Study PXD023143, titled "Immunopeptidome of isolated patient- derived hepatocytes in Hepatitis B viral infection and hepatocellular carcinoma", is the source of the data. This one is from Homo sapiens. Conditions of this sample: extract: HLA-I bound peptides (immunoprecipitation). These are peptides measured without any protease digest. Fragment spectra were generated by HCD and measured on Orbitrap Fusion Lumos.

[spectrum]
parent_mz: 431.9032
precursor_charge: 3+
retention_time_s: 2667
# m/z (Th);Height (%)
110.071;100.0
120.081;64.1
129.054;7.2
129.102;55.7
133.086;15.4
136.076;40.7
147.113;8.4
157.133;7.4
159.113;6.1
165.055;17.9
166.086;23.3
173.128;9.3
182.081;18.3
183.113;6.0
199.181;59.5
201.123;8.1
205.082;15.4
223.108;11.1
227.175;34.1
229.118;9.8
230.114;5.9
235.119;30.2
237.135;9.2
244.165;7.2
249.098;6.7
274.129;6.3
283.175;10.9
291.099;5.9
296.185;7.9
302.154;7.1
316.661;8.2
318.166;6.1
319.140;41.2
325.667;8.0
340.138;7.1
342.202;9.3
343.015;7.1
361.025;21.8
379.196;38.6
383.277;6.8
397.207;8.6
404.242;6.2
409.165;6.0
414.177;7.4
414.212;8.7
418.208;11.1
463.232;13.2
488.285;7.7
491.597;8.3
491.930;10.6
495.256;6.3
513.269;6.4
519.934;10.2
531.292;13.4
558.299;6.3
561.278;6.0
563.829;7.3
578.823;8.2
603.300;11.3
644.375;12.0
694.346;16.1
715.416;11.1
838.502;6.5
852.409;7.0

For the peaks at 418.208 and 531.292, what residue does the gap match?
Difference 113.084, in line with leucine or isoleucine (L/I) (residue mass 113.084).

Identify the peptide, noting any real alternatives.
HPSEKALIVHY
Conf.: 0.99
Other candidates: none

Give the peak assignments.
[(110.071, "imm H"), (136.076, "imm Y"), (182.081, "y1"), (235.119, "b2"), (316.661, "b6-H2O 2+"), (319.140, "y2"), (325.667, "b6 2+"), (418.208, "y3"), (488.285, "b9 2+"), (513.269, "PSEKA internal"), (531.292, "y4"), (561.278, "b5-H2O"), (578.823, "y10 2+"), (644.375, "y5"), (715.416, "y6")]

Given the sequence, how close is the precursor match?
Compared with the calculated m/z (431.9032), the error amounts to 0.0 ppm.

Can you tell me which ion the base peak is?
m/z 110.071 is labelled imm H, which refers to the immonium ion of histidine.